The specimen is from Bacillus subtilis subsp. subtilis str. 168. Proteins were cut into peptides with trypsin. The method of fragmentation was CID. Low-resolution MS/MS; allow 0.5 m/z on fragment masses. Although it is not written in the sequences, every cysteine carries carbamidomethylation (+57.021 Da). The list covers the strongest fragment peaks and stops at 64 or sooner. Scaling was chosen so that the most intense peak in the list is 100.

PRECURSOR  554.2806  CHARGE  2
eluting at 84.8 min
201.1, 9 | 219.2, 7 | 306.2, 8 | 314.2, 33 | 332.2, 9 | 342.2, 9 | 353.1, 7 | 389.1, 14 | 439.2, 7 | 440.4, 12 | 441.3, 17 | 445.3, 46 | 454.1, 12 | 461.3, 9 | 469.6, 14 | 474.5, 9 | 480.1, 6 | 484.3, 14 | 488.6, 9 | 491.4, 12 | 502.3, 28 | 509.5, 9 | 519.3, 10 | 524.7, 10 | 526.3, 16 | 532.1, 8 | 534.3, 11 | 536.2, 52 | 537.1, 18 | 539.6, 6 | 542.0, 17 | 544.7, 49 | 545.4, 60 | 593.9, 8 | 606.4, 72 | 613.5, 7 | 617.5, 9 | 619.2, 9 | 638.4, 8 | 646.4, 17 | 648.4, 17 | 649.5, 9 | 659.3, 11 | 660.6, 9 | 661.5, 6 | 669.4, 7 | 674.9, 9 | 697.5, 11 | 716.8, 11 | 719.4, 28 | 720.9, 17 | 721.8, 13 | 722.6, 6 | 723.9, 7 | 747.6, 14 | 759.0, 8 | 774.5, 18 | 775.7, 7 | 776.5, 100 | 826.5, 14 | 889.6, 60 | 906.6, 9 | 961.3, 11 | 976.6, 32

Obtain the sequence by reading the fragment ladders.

Precursor at m/z 554.2806 and 2+, hence neutral mass 1106.547 Da.

y ions in order from the C-terminus, measured from water plus a proton (19.018):
y? 491.4: +472.4 = residues not identified by this step
y? 606.4: +115.0 = D
y? 719.4: +113.0 = L/I
y? 776.5: +57.1 = G
y? 889.6: +113.1 = L/I
y? 976.6: +87.0 = S
Beyond the last y ion, up to the whole peptide (MH+): 131.0 = M

b fragments, read from the N-terminus, starting with one proton (1.007):
b2 219.2: +218.2 = possibly A + F, or A + M(+15.99), or M + S (order not shown)
b3 332.2: +113.0 = L/I
b5 502.3: +170.1 = possibly A + V, or G + L/I (order not shown)
b6 617.5: +115.2 = D
Gap between the last b ion and the whole peptide (MH+, less water): 472.0 = residues not identified by this step

What the steps support is MSLGLD[472.4 Da]; they leave the rest open. L = Leu or Ile.

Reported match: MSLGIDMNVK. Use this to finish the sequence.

472.4: MNVK, 472.247 by calculation
Its calculated mass is 1106.546 Da, and the precursor gives 1106.547.

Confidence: almost certain, 99%
Fragment matches:
776.5: y7
606.4: y5
889.6: y8
545.4: prec-H2O++
445.3: y8++
314.2: b3-H2O
976.6: y9
502.3: b5
719.4: y6
389.1: b4 or y7++
484.3: b5-H2O
491.4: y4
201.1: b2-H2O
342.2: y3-H2O
332.2: b3
617.5: b6
219.2: b2